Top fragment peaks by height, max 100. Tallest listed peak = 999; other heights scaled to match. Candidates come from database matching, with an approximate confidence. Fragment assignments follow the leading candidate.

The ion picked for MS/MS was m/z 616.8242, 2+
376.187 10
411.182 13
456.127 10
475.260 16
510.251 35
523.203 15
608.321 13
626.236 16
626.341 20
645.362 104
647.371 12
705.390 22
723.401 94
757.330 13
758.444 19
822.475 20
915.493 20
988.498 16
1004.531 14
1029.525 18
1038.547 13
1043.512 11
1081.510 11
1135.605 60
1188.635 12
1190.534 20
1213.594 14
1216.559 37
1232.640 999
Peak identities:
| m/z | ion |
|---|---|
| 626.341 | y6 |
| 723.401 | y7 +P |
| 822.475 | y8 +V |
| 1038.547 | y10 +TD |
| 1135.605 | y11 +P |
| 411.182 | b4 |
| 510.251 | b5 +V |
| 1029.525 | b10 |
| 705.390 | y7-18 |
| 608.321 | precursor-17^2 |
Best hit: PPTDVPPPLDGK (very high)
Mods: none
Molecular formula: C56H89N13O18
Theoretical neutral mass: 1231.6449 Da
Bond coverage: 6 of 11
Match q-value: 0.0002
From protein: ATP-dependent 6-phosphofructokinase (PDIGIT_LOCUS13410, A0A9W4XTN0)
Position in protein: 2-13
Taxon: Periconia digitata
Precursor neutral mass: 1231.634 Da
Residues the ladder does not order: T3-D4, P7-D10, G11-K12

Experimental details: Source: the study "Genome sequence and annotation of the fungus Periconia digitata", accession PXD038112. Sample: Periconia digitata. Sample conditions: strain: Y3 (CNCM I-4278); material: mycelium. Enzyme used for proteolysis: trypsin. The experiment used timsTOF Pro as its mass spectrometer.